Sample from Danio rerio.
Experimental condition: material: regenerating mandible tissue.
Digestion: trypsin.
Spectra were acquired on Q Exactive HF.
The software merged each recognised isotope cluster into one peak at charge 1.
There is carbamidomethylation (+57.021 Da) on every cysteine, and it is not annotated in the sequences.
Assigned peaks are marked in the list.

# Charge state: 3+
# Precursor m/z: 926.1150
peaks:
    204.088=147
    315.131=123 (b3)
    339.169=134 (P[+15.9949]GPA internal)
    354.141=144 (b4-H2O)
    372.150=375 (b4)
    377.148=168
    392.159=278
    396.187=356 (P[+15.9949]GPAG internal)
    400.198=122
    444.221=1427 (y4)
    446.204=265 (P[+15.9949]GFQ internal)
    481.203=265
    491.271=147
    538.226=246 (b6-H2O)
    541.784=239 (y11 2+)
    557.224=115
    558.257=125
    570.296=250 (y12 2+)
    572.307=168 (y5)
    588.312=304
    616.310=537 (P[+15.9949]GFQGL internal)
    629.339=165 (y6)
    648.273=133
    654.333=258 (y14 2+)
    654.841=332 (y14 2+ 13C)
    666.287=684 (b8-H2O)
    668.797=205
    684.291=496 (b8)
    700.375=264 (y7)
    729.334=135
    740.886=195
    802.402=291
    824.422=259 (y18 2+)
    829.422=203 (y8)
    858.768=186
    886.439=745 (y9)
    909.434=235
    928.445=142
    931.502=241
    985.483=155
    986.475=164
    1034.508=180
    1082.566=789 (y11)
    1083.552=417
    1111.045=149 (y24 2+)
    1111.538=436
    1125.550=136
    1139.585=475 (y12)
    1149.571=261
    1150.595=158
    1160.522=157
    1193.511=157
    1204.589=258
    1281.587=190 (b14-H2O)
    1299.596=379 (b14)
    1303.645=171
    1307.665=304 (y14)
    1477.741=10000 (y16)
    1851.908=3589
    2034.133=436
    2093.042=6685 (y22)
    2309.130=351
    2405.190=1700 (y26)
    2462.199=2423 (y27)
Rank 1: GEQGPSGAP[+15.9949]GFQGLP[+15.9949]GPAGPVGEAGKPGDR 70%